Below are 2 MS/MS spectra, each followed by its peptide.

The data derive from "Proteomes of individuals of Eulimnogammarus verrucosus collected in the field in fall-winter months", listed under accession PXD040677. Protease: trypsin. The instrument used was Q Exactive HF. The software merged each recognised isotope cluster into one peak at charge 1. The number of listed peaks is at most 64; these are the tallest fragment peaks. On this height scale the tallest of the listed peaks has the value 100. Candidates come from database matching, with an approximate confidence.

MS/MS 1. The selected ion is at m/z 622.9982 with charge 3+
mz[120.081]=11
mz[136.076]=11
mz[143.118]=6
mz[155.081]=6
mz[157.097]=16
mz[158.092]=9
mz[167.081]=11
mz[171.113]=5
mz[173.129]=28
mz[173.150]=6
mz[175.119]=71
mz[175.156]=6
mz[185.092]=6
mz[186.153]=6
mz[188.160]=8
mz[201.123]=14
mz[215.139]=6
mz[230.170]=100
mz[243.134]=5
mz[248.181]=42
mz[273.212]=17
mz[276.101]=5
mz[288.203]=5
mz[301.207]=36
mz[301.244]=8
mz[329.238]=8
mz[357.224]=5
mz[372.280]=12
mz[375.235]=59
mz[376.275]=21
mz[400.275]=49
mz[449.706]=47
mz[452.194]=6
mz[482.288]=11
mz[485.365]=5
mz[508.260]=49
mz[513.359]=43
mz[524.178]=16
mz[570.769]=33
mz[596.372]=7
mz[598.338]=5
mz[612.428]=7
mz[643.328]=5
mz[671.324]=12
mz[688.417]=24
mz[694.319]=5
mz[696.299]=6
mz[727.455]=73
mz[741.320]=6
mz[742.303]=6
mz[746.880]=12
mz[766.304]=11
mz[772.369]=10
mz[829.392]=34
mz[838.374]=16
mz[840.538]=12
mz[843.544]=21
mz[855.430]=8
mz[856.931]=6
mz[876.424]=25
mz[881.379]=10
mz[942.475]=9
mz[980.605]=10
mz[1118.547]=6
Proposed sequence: (+229.16)-AVLVDLEPGTMDSIR plus a sodium ion in place of a proton (+21.982 Da), site not determined
Confidence: probable
Marked peaks: y1 = 175.119, y2 = 288.203, y3 = 375.235, y8^2 = 449.706, y10^2 = 570.769, b1 = 301.207, b2 = 400.275, b3 = 513.359, b4 = 612.428, b5 = 727.455, b6 = 840.538, y1-NH3 = 158.092, y3-H2O = 357.224, y8-NH3 = 881.379, a1 = 273.212, a2 = 372.280, a3 = 485.365, internal PG = 155.081, internal SI-CO = 173.129, internal SI = 201.123, internal LE-CO = 215.139, internal LE = 243.134, internal PGTMD(+21.98) = 524.178, cleaved tag = 230.170

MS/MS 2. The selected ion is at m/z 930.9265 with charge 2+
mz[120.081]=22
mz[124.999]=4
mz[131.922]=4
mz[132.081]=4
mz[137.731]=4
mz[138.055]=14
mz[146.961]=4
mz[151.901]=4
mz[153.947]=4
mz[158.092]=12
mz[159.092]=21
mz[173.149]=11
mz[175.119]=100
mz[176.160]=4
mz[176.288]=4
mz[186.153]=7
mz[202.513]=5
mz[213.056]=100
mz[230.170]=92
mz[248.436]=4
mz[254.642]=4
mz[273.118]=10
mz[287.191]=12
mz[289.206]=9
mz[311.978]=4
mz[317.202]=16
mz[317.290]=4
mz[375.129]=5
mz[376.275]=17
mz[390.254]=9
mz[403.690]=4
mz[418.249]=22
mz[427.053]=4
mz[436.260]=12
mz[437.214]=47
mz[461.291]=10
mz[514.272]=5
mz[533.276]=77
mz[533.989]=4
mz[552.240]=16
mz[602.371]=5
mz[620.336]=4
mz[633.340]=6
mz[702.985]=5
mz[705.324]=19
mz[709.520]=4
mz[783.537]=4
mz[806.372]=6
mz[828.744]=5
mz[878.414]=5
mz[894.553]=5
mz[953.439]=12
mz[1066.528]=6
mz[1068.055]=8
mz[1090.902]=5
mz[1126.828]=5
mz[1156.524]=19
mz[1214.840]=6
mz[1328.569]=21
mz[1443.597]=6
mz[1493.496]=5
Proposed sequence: (+229.16)-STN(+0.98)GDTFLGGEDFDR
Confidence: confident
Precursor error: +0.4 ppm
Residues whose order the peaks leave open: G4-D5, G9-E11, F13-D14
Marked peaks: y1 = 175.119, y3 = 437.214, y4 = 552.240, y10 = 1156.524, y12 = 1328.569, y13 = 1443.597, b1 = 317.202, b2 = 418.249, b3 = 533.276, b5 = 705.324, b6 = 806.372, b7 = 953.439, b8 = 1066.528, y1-NH3 = 158.092, y2-NH3 = 273.118, a1 = 289.206, a2 = 390.254, F immonium = 120.081, cleaved tag = 230.170